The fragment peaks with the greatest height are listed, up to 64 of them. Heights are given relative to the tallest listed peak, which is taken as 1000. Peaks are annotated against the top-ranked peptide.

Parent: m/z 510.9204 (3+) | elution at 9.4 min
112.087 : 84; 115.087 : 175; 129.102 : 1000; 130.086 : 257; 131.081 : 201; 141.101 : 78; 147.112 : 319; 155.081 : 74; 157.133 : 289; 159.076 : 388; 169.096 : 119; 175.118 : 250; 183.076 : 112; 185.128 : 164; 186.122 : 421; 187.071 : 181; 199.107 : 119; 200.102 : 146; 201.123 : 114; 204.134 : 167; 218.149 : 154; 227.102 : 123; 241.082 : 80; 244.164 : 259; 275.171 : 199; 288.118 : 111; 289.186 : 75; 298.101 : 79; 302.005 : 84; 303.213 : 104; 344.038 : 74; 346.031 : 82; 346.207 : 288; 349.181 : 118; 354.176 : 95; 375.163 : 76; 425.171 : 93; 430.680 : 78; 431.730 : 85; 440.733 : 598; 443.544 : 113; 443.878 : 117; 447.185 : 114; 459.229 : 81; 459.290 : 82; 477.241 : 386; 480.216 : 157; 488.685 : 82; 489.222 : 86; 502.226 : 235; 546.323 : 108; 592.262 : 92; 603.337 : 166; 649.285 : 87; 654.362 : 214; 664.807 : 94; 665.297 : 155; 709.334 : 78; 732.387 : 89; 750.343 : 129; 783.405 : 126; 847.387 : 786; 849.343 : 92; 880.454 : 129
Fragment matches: 175.118: y1+, 349.181: y3+, 477.241: y4+, 592.262: y5+, 649.285: y6+, 750.343: y7+, 847.387: y8+, 709.334: y14++, 185.128: b2+, 459.229: y4-H2O+, 664.807: y13-H2O++, 665.297: y13-NH3++, 157.133: a2+, 112.087: immonium R-NH3
Peptide matches: {"IAQGEGKPTGN[+0.9840]QSSR": "99%"}
Modified residues: deamidation on N11; Molecular formula: C61H103N21O25; Error: -2.6 ppm; Backbone bonds with an ion: 9 of 14; Source protein: Sulfatase-modifying factor enzyme-like domain-containing protein (NITMOv2_3646, A0A0K2GGF1); Protein positions: 292-306; Organism: Nitrospira moscoviensis; Precursor neutral mass: 1529.739 Da; Order not shown by the fragments: Q3-K7

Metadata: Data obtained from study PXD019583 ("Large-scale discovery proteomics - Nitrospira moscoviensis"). Taxonomy: Nitrospira moscoviensis. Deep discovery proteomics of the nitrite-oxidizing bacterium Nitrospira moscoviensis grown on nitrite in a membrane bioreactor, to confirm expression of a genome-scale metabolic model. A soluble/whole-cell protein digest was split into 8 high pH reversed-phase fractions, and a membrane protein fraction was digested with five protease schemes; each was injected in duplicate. Protease used: trypsin. Instrument: Q Exactive.